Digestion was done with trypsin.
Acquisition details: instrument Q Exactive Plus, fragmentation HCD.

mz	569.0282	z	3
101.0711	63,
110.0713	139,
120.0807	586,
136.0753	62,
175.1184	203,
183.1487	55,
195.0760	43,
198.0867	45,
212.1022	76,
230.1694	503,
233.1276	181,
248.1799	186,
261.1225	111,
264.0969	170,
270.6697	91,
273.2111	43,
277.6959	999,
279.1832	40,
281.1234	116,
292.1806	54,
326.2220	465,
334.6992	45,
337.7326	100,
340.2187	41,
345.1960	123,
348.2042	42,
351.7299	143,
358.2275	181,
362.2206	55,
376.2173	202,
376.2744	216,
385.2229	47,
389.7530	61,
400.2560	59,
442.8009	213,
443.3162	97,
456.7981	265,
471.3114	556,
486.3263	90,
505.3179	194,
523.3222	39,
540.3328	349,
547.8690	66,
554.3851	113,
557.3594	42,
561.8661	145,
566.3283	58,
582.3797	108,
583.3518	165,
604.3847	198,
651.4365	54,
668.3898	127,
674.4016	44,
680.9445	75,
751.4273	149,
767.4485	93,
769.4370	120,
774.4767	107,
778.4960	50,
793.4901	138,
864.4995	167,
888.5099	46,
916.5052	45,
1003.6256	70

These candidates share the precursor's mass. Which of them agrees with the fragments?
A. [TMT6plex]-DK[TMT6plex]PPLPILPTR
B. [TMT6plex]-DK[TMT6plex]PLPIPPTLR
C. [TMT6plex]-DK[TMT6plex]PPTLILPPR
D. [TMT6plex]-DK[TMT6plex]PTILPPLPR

B, [TMT6plex]-DK[TMT6plex]PLPIPPTLR. Count of matched b and y ions: 7 for A, 11 for B, 6 for C and 6 for D.

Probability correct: 99%
Identified fragments:
  230.1694 whole tag
  456.7981 b4^2
  175.1184 y1
  583.3518 y5
  561.8661 b6^2
  351.7299 b2^2
  793.4901 y7
  345.1960 b1
  680.9445 y10^2
  1003.6256 y9
  400.2560 b3^2
  566.3283 y5-NH3
  292.1806 y5^2